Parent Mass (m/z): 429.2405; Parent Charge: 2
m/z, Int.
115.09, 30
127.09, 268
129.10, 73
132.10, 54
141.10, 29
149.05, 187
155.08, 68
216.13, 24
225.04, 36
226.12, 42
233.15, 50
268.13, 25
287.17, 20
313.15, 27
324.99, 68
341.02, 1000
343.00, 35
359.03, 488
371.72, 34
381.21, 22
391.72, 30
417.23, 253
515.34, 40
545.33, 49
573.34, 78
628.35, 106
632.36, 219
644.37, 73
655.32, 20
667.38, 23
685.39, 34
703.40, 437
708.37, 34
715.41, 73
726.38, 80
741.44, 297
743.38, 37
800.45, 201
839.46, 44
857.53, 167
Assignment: GPASKPSTL
Chance of being right: 99%
Chemical formula: C37H64N10O13
Calculated monoisotopic mass: 856.4654 Da
Mass error: +1.2 ppm
Explained intensity: 38%
Neutral mass: 856.466 Da
What each peak is: 703.40: y7; 127.09: a2; 417.23: y4; 632.36: y6; 800.45: y8; 726.38: b8; 155.08: b2; 132.10: y1; 233.15: y2; 545.33: y5; 226.12: b3; 685.39: y7-H2O; 708.37: b8-H2O; 391.72: y8-H2O++; 313.15: b4; 287.17: int ASK

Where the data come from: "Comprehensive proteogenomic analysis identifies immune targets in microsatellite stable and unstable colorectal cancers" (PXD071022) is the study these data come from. Organism: Homo sapiens. Sample details: material: primary tumor tissue (colon); clinical group: colorectal adenocarcinoma; extract: HLA class I peptides (W6/32 immunoprecipitation). The spectra come from peptides that were not subjected to protease digestion. The instrument used was Orbitrap Ascend.